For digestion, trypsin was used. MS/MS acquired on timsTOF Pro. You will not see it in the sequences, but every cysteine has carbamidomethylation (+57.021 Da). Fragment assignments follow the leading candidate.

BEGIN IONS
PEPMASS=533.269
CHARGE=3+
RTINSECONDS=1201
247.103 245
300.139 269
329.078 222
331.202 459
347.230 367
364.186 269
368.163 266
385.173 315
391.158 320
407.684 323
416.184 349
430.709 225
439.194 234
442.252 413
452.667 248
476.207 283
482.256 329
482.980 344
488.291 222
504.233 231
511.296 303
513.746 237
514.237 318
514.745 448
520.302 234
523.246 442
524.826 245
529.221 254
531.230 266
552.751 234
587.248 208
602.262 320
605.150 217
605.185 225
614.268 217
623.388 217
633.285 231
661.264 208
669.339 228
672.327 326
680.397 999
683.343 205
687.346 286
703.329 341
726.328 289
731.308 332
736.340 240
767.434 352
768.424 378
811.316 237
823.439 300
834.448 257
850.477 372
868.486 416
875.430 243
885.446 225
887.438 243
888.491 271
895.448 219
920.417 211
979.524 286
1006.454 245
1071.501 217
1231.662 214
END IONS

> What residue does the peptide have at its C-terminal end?
K = lysine.

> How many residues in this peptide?
Peptide length = 14 residues.

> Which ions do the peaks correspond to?
347.230 y3; 364.186 internal-YTV; 368.163 b3; 531.230 b4; 602.262 b5; 623.388 y5; 680.397 y6; 767.434 y7; 850.477 y8-H2O; 868.486 y8; 979.524 y9-NH3; 1071.501 b10-NH3

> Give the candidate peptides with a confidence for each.
GFYYAQTSGIYTVK
Estimated probability: 0.99
Runners-up: -

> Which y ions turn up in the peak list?
y3, y5, y6, y7 and y8.

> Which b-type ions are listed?
b3, b4 and b5.